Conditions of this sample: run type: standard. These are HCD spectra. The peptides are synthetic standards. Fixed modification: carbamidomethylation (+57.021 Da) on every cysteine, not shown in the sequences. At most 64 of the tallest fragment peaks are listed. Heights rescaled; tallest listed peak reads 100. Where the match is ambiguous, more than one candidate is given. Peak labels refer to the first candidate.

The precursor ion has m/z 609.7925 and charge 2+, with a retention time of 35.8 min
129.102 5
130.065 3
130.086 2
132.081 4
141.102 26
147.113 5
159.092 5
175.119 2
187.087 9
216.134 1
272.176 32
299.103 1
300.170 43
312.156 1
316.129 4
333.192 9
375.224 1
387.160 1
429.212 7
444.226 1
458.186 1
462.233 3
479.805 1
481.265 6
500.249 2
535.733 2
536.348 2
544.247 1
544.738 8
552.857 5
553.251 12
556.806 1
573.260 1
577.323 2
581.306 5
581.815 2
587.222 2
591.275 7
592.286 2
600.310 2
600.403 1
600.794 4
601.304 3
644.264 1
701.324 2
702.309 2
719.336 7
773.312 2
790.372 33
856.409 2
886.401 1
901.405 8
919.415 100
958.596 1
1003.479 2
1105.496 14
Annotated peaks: 147.113 = y1 +K | 333.192 = y2 +W | 462.233 = y3 +E | 591.275 = y4 +E | 719.336 = y5 +Q | 790.372 = y6 +A | 919.415 = y7 +E | 1105.496 = y8 +W | 553.251 = y8++ | 300.170 = b2 +LW | 429.212 = b3 +E | 500.249 = b4 +A | 886.401 = b7 +QEE | 129.102 = y1-H2O | 130.086 = y1-NH3 | 444.226 = y3-H2O | 573.260 = y4-H2O | 701.324 = y5-H2O | 702.309 = y5-NH3 | 901.405 = y7-H2O | 544.247 = y8-H2O++ | 544.738 = y8-NH3++ | 272.176 = a2 | 316.129 = internal WE | 458.186 = internal EAQE | 159.092 = Imm-W
Best match: LWEAQEEWK (99%)
Monoisotopic mass: 1217.5717 Da | Precursor mass error: -1.0 ppm | Intensity explained: 76% | Cleavages seen: 8 of 8 | Order not fixed by the main ion series: none